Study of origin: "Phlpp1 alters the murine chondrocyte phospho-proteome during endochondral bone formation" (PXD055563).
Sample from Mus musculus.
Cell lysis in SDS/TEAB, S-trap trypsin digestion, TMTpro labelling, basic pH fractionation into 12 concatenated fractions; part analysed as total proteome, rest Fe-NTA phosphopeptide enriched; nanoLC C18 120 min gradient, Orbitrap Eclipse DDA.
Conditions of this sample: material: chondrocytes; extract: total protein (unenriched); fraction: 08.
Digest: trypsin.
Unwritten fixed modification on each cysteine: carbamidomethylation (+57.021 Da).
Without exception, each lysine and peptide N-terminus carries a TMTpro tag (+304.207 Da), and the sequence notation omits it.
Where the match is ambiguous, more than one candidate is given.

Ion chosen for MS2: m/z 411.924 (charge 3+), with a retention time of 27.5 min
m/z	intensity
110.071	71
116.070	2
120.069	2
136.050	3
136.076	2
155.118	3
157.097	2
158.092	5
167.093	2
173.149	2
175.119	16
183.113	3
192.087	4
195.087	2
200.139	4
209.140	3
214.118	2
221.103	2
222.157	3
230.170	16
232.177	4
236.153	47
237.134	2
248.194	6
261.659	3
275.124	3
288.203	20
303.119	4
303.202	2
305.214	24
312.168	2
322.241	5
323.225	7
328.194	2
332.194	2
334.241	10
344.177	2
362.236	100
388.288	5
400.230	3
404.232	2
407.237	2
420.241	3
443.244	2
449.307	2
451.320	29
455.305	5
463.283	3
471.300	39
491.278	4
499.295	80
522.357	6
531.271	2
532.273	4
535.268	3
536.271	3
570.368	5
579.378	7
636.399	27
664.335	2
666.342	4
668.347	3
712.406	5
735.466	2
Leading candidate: GHVGGAK - 99%
Modifications: only the fixed ones
Calculated mass: 1232.7487 Da
Backbone bonds with an ion: 6 of 6
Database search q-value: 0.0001
From protein: Aladin (Aaas, P58742)
Protein's organism: Mus musculus
Neutral mass: 1232.750 Da
Identified fragments:
110.071  imm(H)
157.097  int. VG
209.140  int. HV-CO
214.118  int. VGG
237.134  int. HV
305.214  intact tag
328.194  b4^2
334.241  a1
362.236  b1
451.320  y1
471.300  a2
499.295  b2
522.357  y2
570.368  a3
579.378  y3
636.399  y4
712.406  b5
735.466  y5